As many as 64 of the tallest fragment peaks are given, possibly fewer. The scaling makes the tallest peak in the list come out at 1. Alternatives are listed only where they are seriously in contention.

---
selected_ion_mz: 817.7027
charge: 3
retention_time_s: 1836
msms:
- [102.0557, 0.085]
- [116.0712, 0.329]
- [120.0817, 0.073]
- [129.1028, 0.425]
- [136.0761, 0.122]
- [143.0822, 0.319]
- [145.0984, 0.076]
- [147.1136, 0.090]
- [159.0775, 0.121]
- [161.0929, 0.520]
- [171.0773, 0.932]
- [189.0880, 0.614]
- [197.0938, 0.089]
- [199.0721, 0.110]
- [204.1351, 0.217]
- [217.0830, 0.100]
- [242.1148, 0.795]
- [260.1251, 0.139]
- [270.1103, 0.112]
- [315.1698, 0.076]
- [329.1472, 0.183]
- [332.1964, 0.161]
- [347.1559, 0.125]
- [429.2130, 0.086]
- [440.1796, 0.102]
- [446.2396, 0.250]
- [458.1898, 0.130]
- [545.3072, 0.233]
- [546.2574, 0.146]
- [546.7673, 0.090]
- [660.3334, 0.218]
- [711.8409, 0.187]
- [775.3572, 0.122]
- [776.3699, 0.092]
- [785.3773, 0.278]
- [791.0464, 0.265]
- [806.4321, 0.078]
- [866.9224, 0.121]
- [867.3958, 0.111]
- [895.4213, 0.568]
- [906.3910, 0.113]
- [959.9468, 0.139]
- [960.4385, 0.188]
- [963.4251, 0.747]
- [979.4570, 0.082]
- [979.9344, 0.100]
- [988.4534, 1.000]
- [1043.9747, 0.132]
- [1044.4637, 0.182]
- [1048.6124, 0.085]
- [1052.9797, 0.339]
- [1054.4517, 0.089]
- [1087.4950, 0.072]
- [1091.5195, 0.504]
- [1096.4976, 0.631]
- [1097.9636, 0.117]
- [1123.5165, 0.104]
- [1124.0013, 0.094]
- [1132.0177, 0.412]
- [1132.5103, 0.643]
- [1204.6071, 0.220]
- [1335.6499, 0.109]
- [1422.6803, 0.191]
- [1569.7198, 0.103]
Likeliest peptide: STASEGEGYFSMIKGMDDVNQGK
Chance of being right: 99%
Runners-up: none
Precursor mass error: +5.4 ppm
Intensity explained: 85%
Bond coverage: 21 of 22
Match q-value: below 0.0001
Protein match: Heme-binding protein A (DEACI_0294, A0A8S0W1P5)
Precursor neutral mass: 2450.086 Da
Marked peaks:
| m/z | ion |
|---|---|
| 102.0557 | imm(E) |
| 120.0817 | imm(F) |
| 129.1028 | y1-H2O+ |
| 136.0761 | imm(Y) |
| 147.1136 | y1+ |
| 159.0775 | internal-AS |
| 161.0929 | a2+ |
| 171.0773 | b2-H2O+ |
| 189.0880 | b2+ |
| 199.0721 | internal-SE-H2O |
| 204.1351 | y2+ |
| 217.0830 | internal-SE |
| 242.1148 | b3-H2O+ |
| 260.1251 | b3+ |
| 315.1698 | y3-NH3+ |
| 329.1472 | b4-H2O+ |
| 332.1964 | y3+ |
| 347.1559 | b4+ |
| 429.2130 | y4-NH3+ |
| 446.2396 | y4+ |
| 458.1898 | b5-H2O+ |
| 545.3072 | y5+ |
| 546.2574 | y10++ |
| 660.3334 | y6+ |
| 711.8409 | y13++ |
| 775.3572 | y7+ |
| 776.3699 | y14-H2O++ |
| 785.3773 | y14++ |
| 866.9224 | y15++ |
| 895.4213 | y16++ |
| 906.3910 | y8+ |
| 959.9468 | y17++ |
| 963.4251 | y9+ |
| 979.4570 | y18-H2O++ |
| 979.9344 | y18-NH3++ |
| 988.4534 | y18++ |
| 1043.9747 | y19-H2O++ |
| 1044.4637 | y19-NH3++ |
| 1052.9797 | y19++ |
| 1087.4950 | y20-H2O++ |
| 1091.5195 | y10+ |
| 1096.4976 | y20++ |
| 1132.0177 | y21++ |
| 1132.5103 | y21++ M+1 |
| 1204.6071 | y11+ |
| 1335.6499 | y12+ |
| 1422.6803 | y13+ |

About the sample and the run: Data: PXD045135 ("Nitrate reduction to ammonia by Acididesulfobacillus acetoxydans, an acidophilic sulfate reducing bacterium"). The sample was obtained from Acididesulfobacillus acetoxydans. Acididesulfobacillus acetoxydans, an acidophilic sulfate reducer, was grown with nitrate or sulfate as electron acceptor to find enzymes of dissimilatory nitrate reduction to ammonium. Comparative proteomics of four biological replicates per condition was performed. Conditions of this sample: strain: DSM 29876; material: cells; medium: anoxic basal medium with glycerol and yeast extract; time: mid-exponential phase; treatment: sulfate as electron acceptor (20 mM sulfate). enzyme=trypsin. Recorded with HCD fragmentation (instrument: Orbitrap Exploris 480).